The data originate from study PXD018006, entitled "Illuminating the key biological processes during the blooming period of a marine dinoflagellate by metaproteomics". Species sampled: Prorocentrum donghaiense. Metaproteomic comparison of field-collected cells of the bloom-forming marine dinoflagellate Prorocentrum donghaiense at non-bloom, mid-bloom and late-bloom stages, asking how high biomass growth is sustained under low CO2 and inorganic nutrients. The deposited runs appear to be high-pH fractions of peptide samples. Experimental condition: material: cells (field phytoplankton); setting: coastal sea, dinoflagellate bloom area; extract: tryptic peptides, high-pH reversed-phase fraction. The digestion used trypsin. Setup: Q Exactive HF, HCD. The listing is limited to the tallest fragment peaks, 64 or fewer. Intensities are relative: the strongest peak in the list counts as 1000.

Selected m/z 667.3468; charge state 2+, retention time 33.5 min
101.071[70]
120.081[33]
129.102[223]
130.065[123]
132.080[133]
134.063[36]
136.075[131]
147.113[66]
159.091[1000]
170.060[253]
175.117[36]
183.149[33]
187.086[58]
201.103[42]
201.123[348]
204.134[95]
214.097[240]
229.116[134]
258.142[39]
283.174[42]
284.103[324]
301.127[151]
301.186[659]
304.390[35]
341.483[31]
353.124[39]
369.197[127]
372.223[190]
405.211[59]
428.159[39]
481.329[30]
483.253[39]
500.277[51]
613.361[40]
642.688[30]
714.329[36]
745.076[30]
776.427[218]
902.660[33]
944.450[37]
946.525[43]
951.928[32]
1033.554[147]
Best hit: WNSGIYLQAPGK, almost certain, 99%
Mods: none; Bonds covered: 9 of 11; Source protein: Peridinin-chlorophyll a-binding protein (PCP, A0A2U8YM09)
Peak identities:
147.113  y1
204.134  y2
301.186  y3
372.223  y4
500.277  y5
613.361  y6
776.427  y7
946.525  y9
1033.554  y10
301.127  b2
129.102  y1-H2O
283.174  y3-H2O
483.253  y5-NH3
284.103  b2-NH3
428.159  b4-NH3
944.450  b8-H2O
258.142  int. SGI
405.211  int. YLQ
101.071  immonium Q
136.075  immonium Y
159.091  immonium W